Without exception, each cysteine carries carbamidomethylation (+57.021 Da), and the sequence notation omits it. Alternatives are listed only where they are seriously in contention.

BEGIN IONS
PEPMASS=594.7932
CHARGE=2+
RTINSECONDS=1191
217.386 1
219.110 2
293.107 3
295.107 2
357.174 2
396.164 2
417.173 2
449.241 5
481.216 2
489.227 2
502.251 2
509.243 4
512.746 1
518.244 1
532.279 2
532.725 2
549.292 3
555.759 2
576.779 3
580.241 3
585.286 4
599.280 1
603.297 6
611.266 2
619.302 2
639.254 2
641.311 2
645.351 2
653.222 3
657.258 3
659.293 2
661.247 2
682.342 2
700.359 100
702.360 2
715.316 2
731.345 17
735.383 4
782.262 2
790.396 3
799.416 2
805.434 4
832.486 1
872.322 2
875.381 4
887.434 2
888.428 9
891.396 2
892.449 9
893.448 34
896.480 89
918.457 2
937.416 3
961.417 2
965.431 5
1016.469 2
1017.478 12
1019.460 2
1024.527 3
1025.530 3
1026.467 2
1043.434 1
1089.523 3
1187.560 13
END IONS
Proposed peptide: YEPVPADEIR
Confidence: 0.99
Runners-up: none found
Elemental formula: C53H81N13O18 | Calculated mass: 1187.5823 Da | Bonds covered: 5 of 9 | Organism: Periconia digitata
Identified fragments: 489.227 -> b4+; 532.279 -> y4+; 682.342 -> y6-H2O+; 700.359 -> y6+; 799.416 -> y7+; 896.480 -> y8+; 1025.530 -> y9+

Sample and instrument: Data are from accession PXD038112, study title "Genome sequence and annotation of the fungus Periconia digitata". The sample was sourced from Periconia digitata. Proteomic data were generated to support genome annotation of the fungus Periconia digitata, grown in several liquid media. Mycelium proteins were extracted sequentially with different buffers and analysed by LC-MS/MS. Recorded for this sample: strain: Y3 (CNCM I-4278); material: mycelium. The peptides come from proteins digested with trypsin. Mass spectrometer: timsTOF Pro.